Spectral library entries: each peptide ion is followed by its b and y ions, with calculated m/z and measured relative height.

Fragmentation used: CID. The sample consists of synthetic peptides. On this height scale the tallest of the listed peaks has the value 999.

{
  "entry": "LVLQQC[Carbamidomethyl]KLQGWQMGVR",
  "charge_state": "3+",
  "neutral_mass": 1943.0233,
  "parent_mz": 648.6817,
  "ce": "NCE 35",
  "peakList": [[213.160,95,"b2"],[274.187,5,"y2"],[295.658,5,"y5 2+"],[326.244,44,"b3"],[331.209,51,"y3"],[388.697,13,"y6 2+"],[417.208,30,"y7 2+"],[435.747,19,"b7 2+"],[454.302,47,"b4"],[462.249,110,"y4"],[481.237,44,"y8 2+"],[492.289,59,"b8 2+"],[537.779,24,"y9 2+"],[556.318,211,"b9 2+"],[582.361,93,"b5"],[584.829,31,"b10 2+"],[590.308,134,"y5"],[601.827,57,"y10 2+"],[677.869,61,"b11 2+"],[681.842,220,"y11 2+"],[741.898,93,"b12 2+"],[742.392,93,"b6"],[745.871,371,"y12 2+"],[776.387,79,"y6"],[807.418,41,"b13 2+"],[809.901,360,"y13 2+"],[833.409,300,"y7"],[866.443,999,"y14 2+"],[870.487,40,"b7"],[885.463,54,"b15 2+"],[915.977,41,"y15 2+"],[961.467,67,"y8"],[983.571,42,"b8"],[1074.551,10,"y9"],[1111.629,25,"b9"],[1168.651,14,"b10"],[1354.730,3,"b11"],[1618.794,1,"y13"]]
}

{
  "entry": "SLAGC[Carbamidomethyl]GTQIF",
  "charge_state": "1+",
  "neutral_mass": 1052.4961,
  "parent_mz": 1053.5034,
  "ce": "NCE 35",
  "peakList": [[329.182,3,"b4"],[407.229,9,"y3"],[489.213,19,"b5"],[508.277,18,"y4"],[546.234,14,"b6"],[565.298,15,"y5"],[647.282,42,"b7"],[725.329,67,"y6"],[775.340,258,"b8"],[782.350,254,"y7"],[853.387,409,"y8"],[888.424,999,"b9"],[966.471,3,"y9"]]
}

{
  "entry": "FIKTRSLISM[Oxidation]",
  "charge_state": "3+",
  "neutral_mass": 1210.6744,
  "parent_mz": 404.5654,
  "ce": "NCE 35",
  "peakList": [[166.053,129,"y1"],[195.131,1,"b3 2+"],[253.085,232,"y2"],[261.160,78,"b2"],[323.705,4,"b5 2+"],[361.697,24,"y6 2+"],[366.169,18,"y3"],[367.221,6,"b6 2+"],[423.763,51,"b7 2+"],[476.268,77,"y8 2+"],[480.305,999,"b8 2+"],[523.821,495,"b9 2+"],[532.810,52,"y9 2+"],[566.285,6,"y5"],[646.404,1,"b5"],[722.387,1,"y6"],[733.436,2,"b6"],[846.520,1,"b7"]]
}

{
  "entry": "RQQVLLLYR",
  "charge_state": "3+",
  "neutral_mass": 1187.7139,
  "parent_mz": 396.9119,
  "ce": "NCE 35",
  "peakList": [[143.087,1,"b2 2+"],[175.119,38,"y1"],[207.116,33,"b3 2+"],[226.137,71,"y3 2+"],[256.651,325,"b4 2+"],[282.679,314,"y4 2+"],[285.167,33,"b2"],[313.193,907,"b5 2+"],[338.182,523,"y2"],[339.221,341,"y5 2+"],[369.735,563,"b6 2+"],[388.755,121,"y6 2+"],[413.226,138,"b3"],[426.277,540,"b7 2+"],[451.266,660,"y3"],[507.808,11,"b8 2+"],[512.294,531,"b4"],[564.350,999,"y4"],[625.378,291,"b5"],[677.434,215,"y5"],[738.462,84,"b6"],[776.503,8,"y6"]]
}

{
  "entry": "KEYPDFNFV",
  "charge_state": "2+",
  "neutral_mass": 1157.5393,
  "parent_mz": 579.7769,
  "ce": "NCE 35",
  "peakList": [[258.145,18,"b2"],[265.155,91,"y2"],[317.148,3,"b5 2+"],[379.198,38,"y3"],[421.208,485,"b3"],[447.703,61,"b7 2+"],[518.261,25,"b4"],[521.237,999,"b8 2+"],[526.266,23,"y4"],[633.288,49,"b5"],[641.293,11,"y5"],[738.346,385,"y6"],[780.356,114,"b6"],[894.399,279,"b7"],[901.409,34,"y7"],[1030.452,1,"y8"],[1041.468,216,"b8"]]
}

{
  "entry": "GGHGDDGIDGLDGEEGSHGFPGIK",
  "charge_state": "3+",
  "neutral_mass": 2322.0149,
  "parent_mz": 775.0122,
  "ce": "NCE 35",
  "peakList": [[252.109,54,"b3"],[270.096,5,"b6 2+"],[281.173,14,"y5 2+"],[309.131,23,"b4"],[317.218,42,"y3"],[355.149,19,"b8 2+"],[378.214,103,"y7 2+"],[412.662,48,"b9 2+"],[414.271,453,"y4"],[421.730,38,"y8 2+"],[424.158,93,"b5"],[441.173,19,"b10 2+"],[450.240,132,"y9 2+"],[539.184,201,"b6"],[555.228,98,"b12 2+"],[561.340,119,"y5"],[579.283,104,"y11 2+"],[583.739,117,"b13 2+"],[596.206,67,"b7"],[607.794,496,"y12 2+"],[618.361,387,"y6"],[648.260,32,"b14 2+"],[665.307,226,"y13 2+"],[709.290,286,"b8"],[721.849,172,"y14 2+"],[750.360,708,"y15 2+"],[755.420,279,"y7"],[807.873,239,"y16 2+"],[824.317,351,"b9"],[842.452,50,"y8"],[853.338,162,"b18 2+"],[864.415,54,"y17 2+"],[881.849,244,"b19 2+"],[892.926,552,"y18 2+"],[899.473,261,"y9"],[950.440,269,"y19 2+"],[955.383,700,"b20 2+"],[994.422,213,"b11"],[1003.909,125,"b21 2+"],[1007.953,154,"y20 2+"],[1028.516,211,"y10"],[1032.420,219,"b22 2+"],[1036.464,999,"y21 2+"],[1088.962,496,"b23 2+"],[1104.993,51,"y22 2+"],[1109.449,288,"b12"],[1133.504,50,"y23 2+"],[1157.559,11,"y11"],[1214.580,136,"y12"],[1295.513,104,"b14"],[1329.607,89,"y13"],[1424.556,54,"b15"],[1568.609,26,"b17"],[1614.740,12,"y16"]]
}

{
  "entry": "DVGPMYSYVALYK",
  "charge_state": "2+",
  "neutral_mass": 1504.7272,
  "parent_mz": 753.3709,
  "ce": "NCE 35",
  "peakList": [[215.103,6,"b2"],[272.124,16,"b3"],[310.176,70,"y2"],[369.177,15,"b4"],[422.234,4,"y7 2+"],[423.260,35,"y3"],[494.297,65,"y4"],[500.217,36,"b5"],[569.286,26,"y9 2+"],[593.366,35,"y5"],[617.812,430,"y10 2+"],[646.323,999,"y11 2+"],[663.281,87,"b6"],[695.857,22,"y12 2+"],[756.429,11,"y6"],[843.461,196,"y7"],[913.376,15,"b8"],[1006.524,154,"y8"],[1012.444,34,"b9"],[1083.482,22,"b10"],[1137.565,28,"y9"],[1196.566,53,"b11"],[1234.618,58,"y10"],[1291.639,138,"y11"],[1359.629,26,"b12"],[1390.708,1,"y12"]]
}

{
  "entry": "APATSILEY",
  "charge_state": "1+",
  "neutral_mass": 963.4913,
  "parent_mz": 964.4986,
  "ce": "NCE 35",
  "peakList": [[311.124,7,"y2"],[341.182,39,"b4"],[424.208,31,"y3"],[428.214,36,"b5"],[537.292,16,"y4"],[541.298,271,"b6"],[624.324,21,"y5"],[654.382,283,"b7"],[725.372,52,"y6"],[783.425,999,"b8"],[796.409,14,"y7"],[893.461,35,"y8"]]
}

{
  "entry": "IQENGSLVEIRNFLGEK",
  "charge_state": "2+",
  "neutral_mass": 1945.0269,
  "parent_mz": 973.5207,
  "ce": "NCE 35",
  "peakList": [[276.155,23,"y2"],[333.177,171,"y3"],[371.193,123,"b3"],[446.261,190,"y4"],[485.235,103,"b4"],[542.257,240,"b5"],[553.304,54,"y9 2+"],[593.329,155,"y5"],[620.338,110,"b11 2+"],[629.289,57,"b6"],[659.380,96,"y11 2+"],[677.360,97,"b12 2+"],[707.372,289,"y6"],[731.407,510,"y13 2+"],[742.373,157,"b7"],[750.894,164,"b13 2+"],[788.428,933,"y14 2+"],[807.436,181,"b14 2+"],[841.441,265,"b8"],[852.949,822,"y15 2+"],[863.473,788,"y7"],[900.468,719,"b16 2+"],[916.979,422,"y16 2+"],[976.557,115,"y8"],[1083.568,135,"b10"],[1105.600,999,"y9"],[1204.668,540,"y10"],[1239.669,222,"b11"],[1317.753,388,"y11"],[1353.712,147,"b12"],[1404.785,145,"y12"],[1461.806,240,"y13"],[1500.781,151,"b13"],[1575.849,105,"y14"],[1613.865,421,"b14"],[1670.886,130,"b15"],[1704.891,261,"y15"],[1799.929,160,"b16"]]
}

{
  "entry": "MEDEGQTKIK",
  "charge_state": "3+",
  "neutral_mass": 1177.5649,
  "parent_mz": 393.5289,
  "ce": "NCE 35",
  "peakList": [[147.113,49,"y1"],[245.173,39,"y4 2+"],[260.197,36,"y2"],[261.090,202,"b2"],[309.203,11,"y5 2+"],[337.713,100,"y6 2+"],[376.117,146,"b3"],[388.292,149,"y3"],[402.235,106,"y7 2+"],[459.748,860,"y8 2+"],[460.195,648,"b8 2+"],[489.340,107,"y4"],[505.160,53,"b4"],[516.737,107,"b9 2+"],[524.269,999,"y9 2+"],[562.181,21,"b5"],[617.398,8,"y5"],[674.420,39,"y6"],[690.240,5,"b6"],[791.288,8,"b7"],[803.462,5,"y7"],[918.489,1,"y8"],[919.383,8,"b8"]]
}

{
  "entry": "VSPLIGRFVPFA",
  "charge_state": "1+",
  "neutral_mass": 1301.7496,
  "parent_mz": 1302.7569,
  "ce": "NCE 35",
  "peakList": [[397.245,67,"b4"],[433.245,45,"y4"],[510.329,117,"b5"],[567.350,51,"b6"],[580.313,35,"y5"],[723.451,984,"b7"],[736.414,178,"y6"],[793.436,243,"y7"],[870.520,623,"b8"],[906.520,242,"y8"],[969.588,999,"b9"],[1019.604,91,"y9"],[1066.641,112,"b10"],[1116.656,809,"y10"],[1203.688,107,"y11"],[1213.709,904,"b11"]]
}